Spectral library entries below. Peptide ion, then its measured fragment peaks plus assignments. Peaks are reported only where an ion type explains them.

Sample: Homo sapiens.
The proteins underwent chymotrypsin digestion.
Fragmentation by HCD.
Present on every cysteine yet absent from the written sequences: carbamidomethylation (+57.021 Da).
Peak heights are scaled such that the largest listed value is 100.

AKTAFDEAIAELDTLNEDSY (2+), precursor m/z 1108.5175
182.081 , 20 <y1>
200.140 , 13 <b2>
203.066 , 12 <int(DS)>
228.135 , 14 <int(LN)>
244.093 , 37 <int(NE)>
269.114 , 23 <y2>
359.120 , 24 <int(NED)>
446.153 , 27 <int(NEDS)>
472.205 , 12 <int(LNED)>
519.294 , 12 <b5>
609.216 , 15 <y5-H2O>
627.227 , 29 <y5>
634.321 , 18 <b6>
738.866 , 15 <b14++>
739.367 , 16 <b14++ M+1>
763.363 , 23 <b7>
834.401 , 51 <b8>
841.359 , 12 <y7>
919.489 , 14 <a9>
929.473 , 25 <b9-H2O>
947.485 , 100 <b9>
1018.522 , 48 <b10>
1147.565 , 71 <b11>
1260.649 , 42 <b12>
1375.678 , 35 <b13>
1458.714 , 15 <b14-H2O>
1476.724 , 24 <b14>
1571.796 , 18 <b15-H2O>
1589.807 , 30 <b15>
Certainty: 99%

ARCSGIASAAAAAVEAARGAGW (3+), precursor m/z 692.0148
205.098 , 21 <y1>
262.119 , 46 <y2>
390.179 , 9 <y4>
393.191 , 8 <b8-H2O++>
428.710 , 23 <b9-H2O++>
437.715 , 25 <b9++>
464.229 , 13 <b10-H2O++>
473.234 , 52 <b10++>
499.747 , 13 <b11-H2O++>
508.753 , 56 <b11++>
535.265 , 9 <b12-H2O++>
544.271 , 39 <b12++>
546.280 , 23 <y5>
579.790 , 18 <b13++>
617.317 , 39 <y6>
645.316 , 9 <b6>
688.355 , 57 <y7>
716.353 , 12 <b7>
785.374 , 9 <b8-H2O>
817.397 , 100 <y8>
842.933 , 61 <b18++>
871.445 , 11 <b19++>
874.422 , 17 <b9>
906.963 , 81 <b20++>
916.465 , 79 <y9>
935.474 , 39 <b21++>
945.459 , 19 <b10>
987.503 , 56 <y10>
1016.497 , 18 <b11>
1058.540 , 34 <y11>
1087.534 , 14 <b12>
1129.578 , 13 <y12>
1158.571 , 23 <b13>
Certainty: 99%

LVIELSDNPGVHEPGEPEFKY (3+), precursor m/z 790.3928
185.165 , 100 <a2>
213.160 , 92 <b2>
215.140 , 24 <int(IE-CO)>
243.135 , 44 <int(IE)>
276.171 , 18 <int(FK)>
310.177 , 21 <y2>
326.245 , 17 <b3>
356.219 , 16 <int(IEL)>
455.288 , 25 <b4>
457.246 , 17 <y3>
502.268 , 15 <int(PEFK)>
683.342 , 50 <y5>
743.357 , 33 <y13++>
800.378 , 29 <y14++>
857.892 , 15 <y15++>
901.408 , 65 <y16++>
949.441 , 24 <y8-NH3>
957.950 , 78 <y17++>
966.459 , 65 <y8>
1013.466 , 18 <y18-H2O++>
1022.471 , 61 <y18++>
1079.013 , 72 <y19++>
1095.502 , 14 <y9>
1232.560 , 42 <y10>
1485.705 , 22 <y13>
Certainty: 99%

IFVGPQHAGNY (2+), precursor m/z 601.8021
120.081 , 34 <F immonium>
136.076 , 12 <Y immonium>
182.082 , 8 <y1>
209.104 , 4 <int(HA)>
219.150 , 12 <int(FV-CO)>
233.165 , 100 <a2>
247.145 , 4 <int(FV)>
261.160 , 88 <b2>
360.229 , 4 <b3>
393.681 , 9 <y7++>
420.200 , 8 <int(GPQH)>
422.192 , 6 <y8++>
471.727 , 9 <y9++>
491.238 , 19 <int(PQHAG)>
561.243 , 27 <y5>
605.281 , 4 <int(PQHAGN)>
769.330 , 4 <y7-NH3>
786.355 , 29 <y7>
826.351 , 13 <y8-NH3>
843.377 , 85 <y8>
925.420 , 10 <y9-NH3>
942.445 , 68 <y9>
1089.514 , 16 <y10>
Certainty: 99%

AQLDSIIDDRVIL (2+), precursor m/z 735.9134
172.109 , 4 <a2>
183.077 , 30 <b2-NH3>
200.103 , 100 <b2>
245.187 , 7 <y2>
298.141 , 5 <int(LDS-H2O)>
313.188 , 15 <b3>
316.151 , 7 <int(LDS)>
357.178 , 4 <int(QLD)>
411.189 , 5 <b4-NH3>
428.216 , 8 <b4>
497.237 , 5 <b5-H2O>
500.357 , 11 <y4>
515.248 , 7 <b5>
615.384 , 31 <y5>
628.332 , 5 <b6>
712.401 , 7 <y6-H2O>
730.411 , 37 <y6>
843.495 , 76 <y7>
956.580 , 25 <y8>
1043.612 , 47 <y9>
1127.572 , 7 <b10>
1140.628 , 11 <y10-H2O>
1158.639 , 63 <y10>
1198.645 , 5 <a11>
1226.641 , 14 <b11>
1271.724 , 68 <y11>
Certainty: 99%